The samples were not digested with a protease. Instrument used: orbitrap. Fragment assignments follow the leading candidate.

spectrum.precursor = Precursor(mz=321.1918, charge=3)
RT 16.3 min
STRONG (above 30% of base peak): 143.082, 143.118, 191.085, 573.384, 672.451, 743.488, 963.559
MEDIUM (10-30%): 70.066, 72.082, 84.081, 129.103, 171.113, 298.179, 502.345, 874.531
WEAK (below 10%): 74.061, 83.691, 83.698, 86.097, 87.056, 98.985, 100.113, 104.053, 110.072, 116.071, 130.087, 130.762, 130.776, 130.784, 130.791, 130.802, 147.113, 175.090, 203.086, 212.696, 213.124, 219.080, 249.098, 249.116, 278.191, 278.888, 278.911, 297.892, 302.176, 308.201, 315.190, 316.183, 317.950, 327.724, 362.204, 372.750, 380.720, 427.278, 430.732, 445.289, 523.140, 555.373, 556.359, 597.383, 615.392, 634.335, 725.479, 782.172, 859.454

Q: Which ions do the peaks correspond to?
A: 147.113 (y1 +K), 74.061 (y1^2), 502.345 (y4 +ARK), 573.384 (y5 +A), 672.451 (y6 +V), 743.488 (y7 +A), 874.531 (y8 +M), 219.080 (b2 +SM), 129.103 (y1-H2O), 130.087 (y1-NH3), 556.359 (y5-NH3), 191.085 (a2), 315.190 (precursor-H2O^3), 143.082 (int. AA), 143.118 (int. AV-CO), 171.113 (int. AV), 175.090 (int. MA-CO), 203.086 (int. MA), 427.278 (int. AARK), 72.082 (immonium V), 84.081 (immonium K-NH3), 104.053 (immonium M)

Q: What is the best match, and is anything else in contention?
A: SMAVAARKK
Confidence: 99%

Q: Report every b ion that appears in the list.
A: b2.

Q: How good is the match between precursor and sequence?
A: A theoretical m/z of 321.1919 puts the error at -0.3 ppm.